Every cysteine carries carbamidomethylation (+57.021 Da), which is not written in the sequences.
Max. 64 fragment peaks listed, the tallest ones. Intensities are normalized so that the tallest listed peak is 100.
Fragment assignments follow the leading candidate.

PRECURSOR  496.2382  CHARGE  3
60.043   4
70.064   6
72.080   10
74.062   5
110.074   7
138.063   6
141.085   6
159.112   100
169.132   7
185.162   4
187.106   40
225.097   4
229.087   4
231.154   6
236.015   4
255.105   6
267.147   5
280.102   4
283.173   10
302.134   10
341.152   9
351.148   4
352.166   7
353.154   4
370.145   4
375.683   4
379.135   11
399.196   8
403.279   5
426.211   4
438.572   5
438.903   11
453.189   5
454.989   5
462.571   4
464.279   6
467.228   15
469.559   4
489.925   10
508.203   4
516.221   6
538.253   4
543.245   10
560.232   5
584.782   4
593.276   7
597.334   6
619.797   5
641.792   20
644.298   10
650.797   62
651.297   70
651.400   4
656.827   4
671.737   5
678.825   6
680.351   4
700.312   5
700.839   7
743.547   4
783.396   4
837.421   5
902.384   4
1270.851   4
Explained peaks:
  399.196 y3+ +HDK
  543.245 y5+ +GS
  644.298 y6+ +T
  593.276 y11++
  650.797 y12++ +D
  187.106 b2+ +SV
  302.134 b3+ +D
  584.782 y11-NH3++
  641.792 y12-H2O++
  60.043 a1+
  159.112 a2+
  225.097 internal SH
  72.080 imm V
  110.074 imm H
  651.297 y12++ M+1
ID: SVDGSHFLTGSHDK
Chance of being right: 90%
Mods: none
Elemental formula: C63H95N19O23
Mass error: +5.3 ppm
Matched intensity: 57%
Bonds covered: 5 of 13
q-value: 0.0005
Observed mass: 1485.693 Da
Residues the ladder does not order: S1-V2, G4-L8, G10-S11, H12-K14

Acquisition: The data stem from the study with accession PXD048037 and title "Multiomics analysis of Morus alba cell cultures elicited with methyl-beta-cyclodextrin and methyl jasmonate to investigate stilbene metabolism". Sample organism: Morus alba. Digestion protease: trypsin. Peptides were fragmented with CID and the spectra were recorded on 6550 iFunnel Q-TOF LC/MS.